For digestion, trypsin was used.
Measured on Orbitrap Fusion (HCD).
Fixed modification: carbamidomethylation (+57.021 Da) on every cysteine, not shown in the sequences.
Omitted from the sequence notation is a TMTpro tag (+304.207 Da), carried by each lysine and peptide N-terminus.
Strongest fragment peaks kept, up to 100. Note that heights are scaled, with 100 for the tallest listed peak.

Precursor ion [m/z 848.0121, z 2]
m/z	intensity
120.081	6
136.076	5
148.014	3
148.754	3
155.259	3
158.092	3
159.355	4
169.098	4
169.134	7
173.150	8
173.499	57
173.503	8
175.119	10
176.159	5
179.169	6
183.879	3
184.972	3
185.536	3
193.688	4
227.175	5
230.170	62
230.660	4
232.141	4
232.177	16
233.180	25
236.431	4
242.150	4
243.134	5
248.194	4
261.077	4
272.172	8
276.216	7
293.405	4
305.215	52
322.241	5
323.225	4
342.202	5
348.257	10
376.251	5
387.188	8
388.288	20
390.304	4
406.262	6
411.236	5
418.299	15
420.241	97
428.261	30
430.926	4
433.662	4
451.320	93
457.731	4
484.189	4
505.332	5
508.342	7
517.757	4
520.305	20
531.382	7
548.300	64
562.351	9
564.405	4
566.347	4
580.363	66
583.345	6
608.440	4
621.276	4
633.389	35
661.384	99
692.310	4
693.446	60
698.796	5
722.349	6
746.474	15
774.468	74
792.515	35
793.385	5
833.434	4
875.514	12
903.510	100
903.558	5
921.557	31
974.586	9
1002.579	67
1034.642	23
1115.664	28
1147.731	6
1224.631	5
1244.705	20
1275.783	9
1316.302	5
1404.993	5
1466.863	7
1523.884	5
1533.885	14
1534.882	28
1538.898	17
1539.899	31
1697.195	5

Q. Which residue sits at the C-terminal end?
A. K (lysine).

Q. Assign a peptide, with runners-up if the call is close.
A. DQLIEVIEK
Match confidence: 99%
Lower-ranked matches: none

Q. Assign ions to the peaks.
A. 903.510 b5 | 661.384 b3 | 420.241 b1 | 451.320 y1 | 774.468 b4 | 1002.579 b6 | 580.363 y2 | 548.300 b2 | 693.446 y3 | 305.215 tag ion | 633.389 a3 | 792.515 y4 | 921.557 y5 | 1115.664 b7 | 1034.642 y6 | 1244.705 b8 | 520.305 a2 | 746.474 a4 | 875.514 a5 | 1275.783 y8 | 562.351 y2-H2O | 974.586 a6 | 1147.731 y7 | 227.175 int. LI | 342.202 int. IEV | 243.134 int. IE | 242.150 int. QL